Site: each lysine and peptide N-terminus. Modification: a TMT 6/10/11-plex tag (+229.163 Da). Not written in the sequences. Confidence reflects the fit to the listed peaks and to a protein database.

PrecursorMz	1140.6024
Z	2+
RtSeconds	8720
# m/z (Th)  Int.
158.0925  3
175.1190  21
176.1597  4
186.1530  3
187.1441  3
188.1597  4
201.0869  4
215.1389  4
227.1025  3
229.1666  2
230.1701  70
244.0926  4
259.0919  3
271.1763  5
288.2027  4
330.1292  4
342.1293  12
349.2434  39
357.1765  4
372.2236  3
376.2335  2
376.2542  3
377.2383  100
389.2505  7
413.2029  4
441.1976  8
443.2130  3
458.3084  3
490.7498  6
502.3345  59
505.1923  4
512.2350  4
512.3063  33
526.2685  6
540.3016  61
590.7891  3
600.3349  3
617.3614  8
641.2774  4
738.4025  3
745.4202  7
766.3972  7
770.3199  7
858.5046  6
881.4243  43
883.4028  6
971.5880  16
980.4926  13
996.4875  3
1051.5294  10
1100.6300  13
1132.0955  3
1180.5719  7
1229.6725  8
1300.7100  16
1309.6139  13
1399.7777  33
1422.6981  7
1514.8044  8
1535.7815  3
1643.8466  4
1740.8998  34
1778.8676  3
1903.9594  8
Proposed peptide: FYPEDVAEELIQDITLR
Posterior probability: 0.99
Next best: none
Mods: only the fixed ones
Elemental formula: C101[13C]4H163N22[15N]O33
Calculated mass: 2279.1888 Da
Precursor error: +0.6 ppm
Intensity explained: 93%
Backbone bonds with an ion: 16 of 16
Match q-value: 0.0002
Observed mass: 2279.190 Da
Identified fragments: 158.0925 -> y1-NH3, 175.1190 -> y1, 187.1441 -> IT-CO internal, 201.0869 -> AE internal, 215.1389 -> IT internal, 227.1025 -> PE internal, 230.1701 -> intact tag, 244.0926 -> QD internal, 259.0919 -> EE internal, 271.1763 -> y2-NH3, 288.2027 -> y2, 330.1292 -> AEE internal, 342.1293 -> PED internal, 349.2434 -> a1, 357.1765 -> IQD internal, 372.2236 -> y3-NH3, 377.2383 -> b1, 389.2505 -> y3, 441.1976 -> PEDV internal, 443.2130 -> AEEL internal, 502.3345 -> y4, 505.1923 -> YPED internal, 512.2350 -> PEDVA internal, 512.3063 -> a2, 540.3016 -> b2, 600.3349 -> y5-NH3, 617.3614 -> y5, 641.2774 -> PEDVAE internal, 738.4025 -> a4, 745.4202 -> y6, 766.3972 -> b4, 858.5046 -> y7, 881.4243 -> b5, 971.5880 -> y8, 980.4926 -> b6, 1051.5294 -> b7, 1100.6300 -> y9, 1132.0955 -> prec-NH3^2, 1180.5719 -> b8, 1229.6725 -> y10, 1300.7100 -> y11, 1309.6139 -> b9, 1399.7777 -> y12, 1422.6981 -> b10, 1514.8044 -> y13, 1535.7815 -> b11, 1643.8466 -> y14, 1740.8998 -> y15, 1778.8676 -> b13, 1903.9594 -> y16

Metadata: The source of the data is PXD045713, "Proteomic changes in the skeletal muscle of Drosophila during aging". Material from Drosophila melanogaster was analysed. The sample: run type: fraction series; strain: w1118; material: thorax (skeletal muscle), male; mixed conditions: age 1 week and 8 weeks; fraction: 15. Enzymatic digestion was performed using trypsin. Data were collected with HCD fragmentation on Orbitrap Fusion.